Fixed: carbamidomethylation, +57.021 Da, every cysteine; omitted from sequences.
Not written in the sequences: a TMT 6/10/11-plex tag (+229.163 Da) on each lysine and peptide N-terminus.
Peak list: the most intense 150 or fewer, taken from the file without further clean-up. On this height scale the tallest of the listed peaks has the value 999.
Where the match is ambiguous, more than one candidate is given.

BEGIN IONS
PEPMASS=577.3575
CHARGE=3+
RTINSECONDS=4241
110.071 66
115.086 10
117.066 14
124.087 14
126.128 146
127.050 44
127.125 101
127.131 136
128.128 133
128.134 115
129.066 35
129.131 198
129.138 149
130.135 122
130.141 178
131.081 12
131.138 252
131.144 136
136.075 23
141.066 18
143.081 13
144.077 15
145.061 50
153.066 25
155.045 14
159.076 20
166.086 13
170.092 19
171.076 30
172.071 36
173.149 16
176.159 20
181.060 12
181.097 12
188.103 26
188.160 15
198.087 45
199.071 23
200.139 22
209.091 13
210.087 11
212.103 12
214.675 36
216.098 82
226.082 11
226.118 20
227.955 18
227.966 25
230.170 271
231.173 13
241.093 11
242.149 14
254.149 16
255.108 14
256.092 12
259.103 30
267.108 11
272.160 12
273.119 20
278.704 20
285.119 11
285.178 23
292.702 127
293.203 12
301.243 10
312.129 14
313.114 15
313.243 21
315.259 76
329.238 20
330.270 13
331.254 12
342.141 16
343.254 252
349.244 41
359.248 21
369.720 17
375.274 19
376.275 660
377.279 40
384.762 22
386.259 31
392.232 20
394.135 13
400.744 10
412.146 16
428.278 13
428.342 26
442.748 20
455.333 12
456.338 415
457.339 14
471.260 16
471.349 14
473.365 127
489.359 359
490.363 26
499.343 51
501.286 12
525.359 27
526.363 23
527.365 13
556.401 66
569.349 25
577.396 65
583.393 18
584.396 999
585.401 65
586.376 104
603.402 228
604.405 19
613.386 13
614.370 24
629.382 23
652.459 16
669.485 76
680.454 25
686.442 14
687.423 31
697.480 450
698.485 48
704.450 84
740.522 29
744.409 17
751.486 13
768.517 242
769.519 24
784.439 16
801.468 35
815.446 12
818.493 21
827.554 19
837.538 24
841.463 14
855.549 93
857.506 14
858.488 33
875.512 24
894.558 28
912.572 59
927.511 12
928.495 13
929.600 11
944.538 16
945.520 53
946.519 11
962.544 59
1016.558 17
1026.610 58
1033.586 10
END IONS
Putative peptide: LIQLASGNTNLK
Est. probability: 0.99
Other contenders: none
Modified residues: only the fixed ones; Chemical formula: C71[13C]8H138N18[15N]2O22; Theoretical neutral mass: 1729.0504 Da; Precursor mass error: +0.2 ppm; Intensity explained: 82%; Measured neutral mass: 1729.051 Da; Residues whose order the peaks leave open: none
Explained peaks:
y1: 376.275
y2: 489.359
y3: 603.402
y4: 704.450
y5: 818.493
y6: 875.512
y7: 962.544
y8: 1033.586
b1: 343.254
b2: 456.338
b3: 584.396
b4: 697.480
b5: 768.517
b6: 855.549
b7: 912.572
b8: 1026.610
y1-NH3: 359.248
y2-H2O: 471.349
y3-NH3: 586.376
y4-H2O: 686.442
y4-NH3: 687.423
y5-NH3: 801.468
y5-H2O++: 400.744
y6-H2O: 857.506
y6-NH3: 858.488
y7-H2O: 944.538
y7-NH3: 945.520
y8-NH3: 1016.558
b4-NH3: 680.454
b5-NH3: 751.486
b6-H2O: 837.538
b7-H2O: 894.558
a1: 315.259
a2: 428.342
a3: 556.401
a4: 669.485
a5: 740.522
a6: 827.554
int(SG-CO): 117.066
int(SG-H2O): 127.050
int(AS-CO): 131.081
int(AS-H2O): 141.066
int(GN-CO): 144.077
int(SG): 145.061
int(AS): 159.076
int(GN): 172.071
int(NT-CO): 188.103
int(NT-H2O): 198.087
int(NT): 216.098
int(SGN-H2O): 241.093
int(IQ): 242.149
int(LAS-H2O): 254.149
int(GNT-H2O): 255.108
int(SGN): 259.103
int(LAS): 272.160
int(GNT): 273.119
cleaved tag: 230.170
tag reporter: 126.128
tag reporter: 127.125
tag reporter: 127.131
tag reporter: 128.128
tag reporter: 128.134
tag reporter: 129.131
tag reporter: 129.138
tag reporter: 130.135
tag reporter: 130.141
tag reporter: 131.138
tag reporter: 131.144
cleaved tag M+1: 231.173
y1 M+1: 377.279
b2 M+1: 457.339
y2 M+1: 490.363
b3 M+1: 585.401
y3 M+1: 604.405
b4 M+1: 698.485
b5 M+1: 769.519
y7-NH3 M+1: 946.519

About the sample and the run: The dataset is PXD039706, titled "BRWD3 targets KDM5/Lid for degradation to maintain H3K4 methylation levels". The specimen is from Drosophila melanogaster. Recorded for this sample: material: embryos; time: 18-24 h after egg laying; extract: anti-HA immunoprecipitation; mixed conditions: BRWD3-HA IP and Oregon-R control IP, 3 replicates each. Proteins were subjected to digestion with trypsin. Fragmentation: HCD; instrument: Orbitrap Fusion.